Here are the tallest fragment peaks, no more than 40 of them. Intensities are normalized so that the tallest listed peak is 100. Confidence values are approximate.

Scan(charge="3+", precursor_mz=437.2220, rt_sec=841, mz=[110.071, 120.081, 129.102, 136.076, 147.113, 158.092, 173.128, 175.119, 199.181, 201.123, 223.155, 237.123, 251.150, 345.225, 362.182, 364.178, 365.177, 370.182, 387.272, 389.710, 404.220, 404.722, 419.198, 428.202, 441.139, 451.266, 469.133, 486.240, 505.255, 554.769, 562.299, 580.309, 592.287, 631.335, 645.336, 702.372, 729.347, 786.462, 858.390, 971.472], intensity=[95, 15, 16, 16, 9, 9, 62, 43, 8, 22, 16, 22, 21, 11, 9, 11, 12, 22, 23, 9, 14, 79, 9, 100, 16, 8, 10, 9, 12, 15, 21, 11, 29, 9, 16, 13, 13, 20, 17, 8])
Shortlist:
  TYETLAC(cam)KAPR: 0.90
PTMs: carbamidomethylation on C7; Monoisotopic mass: 1308.6496 Da; Error: -4.2 ppm; Matched intensity: 13%; Source protein: Alpha-1B-glycoprotein (A1bg, Q19LI2); Position in protein: 239-249; Taxon: Mus musculus; Observed mass: 1308.644 Da; Stretches of unproven order: T1-L5, C7-P10
Fragment assignments: 175.119 y1, 237.123 a2, 136.076 Y immonium, 702.372 y6, 158.092 y1-NH3, 631.335 y5

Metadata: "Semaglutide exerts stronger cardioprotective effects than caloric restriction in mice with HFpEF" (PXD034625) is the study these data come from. The sample was taken from Mus musculus. Protease for the digest: trypsin. Fragmentation technique: HCD.